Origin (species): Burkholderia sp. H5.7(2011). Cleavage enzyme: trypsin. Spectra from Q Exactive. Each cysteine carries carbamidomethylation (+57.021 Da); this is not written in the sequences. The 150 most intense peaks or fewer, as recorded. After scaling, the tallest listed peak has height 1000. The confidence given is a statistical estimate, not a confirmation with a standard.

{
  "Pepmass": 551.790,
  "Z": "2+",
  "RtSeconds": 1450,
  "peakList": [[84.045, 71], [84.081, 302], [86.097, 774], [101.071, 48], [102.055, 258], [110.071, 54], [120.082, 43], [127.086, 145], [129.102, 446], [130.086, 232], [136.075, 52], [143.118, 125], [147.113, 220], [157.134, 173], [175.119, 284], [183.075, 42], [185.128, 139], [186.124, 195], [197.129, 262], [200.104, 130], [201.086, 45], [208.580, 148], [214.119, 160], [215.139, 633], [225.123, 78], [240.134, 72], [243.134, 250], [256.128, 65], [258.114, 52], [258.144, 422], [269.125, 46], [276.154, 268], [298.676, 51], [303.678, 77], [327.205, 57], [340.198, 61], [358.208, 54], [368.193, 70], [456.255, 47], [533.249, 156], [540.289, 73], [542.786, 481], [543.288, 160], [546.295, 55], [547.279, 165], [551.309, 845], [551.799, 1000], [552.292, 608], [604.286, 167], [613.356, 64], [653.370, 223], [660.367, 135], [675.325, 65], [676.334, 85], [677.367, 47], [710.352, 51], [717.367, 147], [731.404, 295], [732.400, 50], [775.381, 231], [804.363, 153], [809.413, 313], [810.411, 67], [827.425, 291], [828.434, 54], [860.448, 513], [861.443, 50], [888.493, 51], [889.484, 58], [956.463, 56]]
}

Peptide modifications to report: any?
No modification to report.

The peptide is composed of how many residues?
Its length is 9 residues.

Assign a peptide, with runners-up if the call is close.
ELEALRDEK - 0.99

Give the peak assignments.
84.045 -> imm E-18 | 84.081 -> imm K-17 | 86.097 -> imm L/I | 102.055 -> a1 | 129.102 -> y1-18 | 130.086 -> y1-17 | 147.113 -> y1 | 157.134 -> internal-AL-28 | 183.075 -> internal-EA-18 | 185.128 -> internal-AL | 201.086 -> internal-EA | 215.139 -> a2 | 225.123 -> b2-18 | 243.134 -> b2 | 258.144 -> y2-18 | 276.154 -> y2 | 456.255 -> internal-ALRD | 542.786 -> p-18^2 | 543.288 -> p-18^2 iso1 | 547.279 -> y4 | 660.367 -> y5 | 731.404 -> y6 | 732.400 -> y6 iso1 | 809.413 -> b7-18 | 810.411 -> b7-18 iso1 | 827.425 -> b7 | 828.434 -> b7 iso1 | 860.448 -> y7 | 956.463 -> b8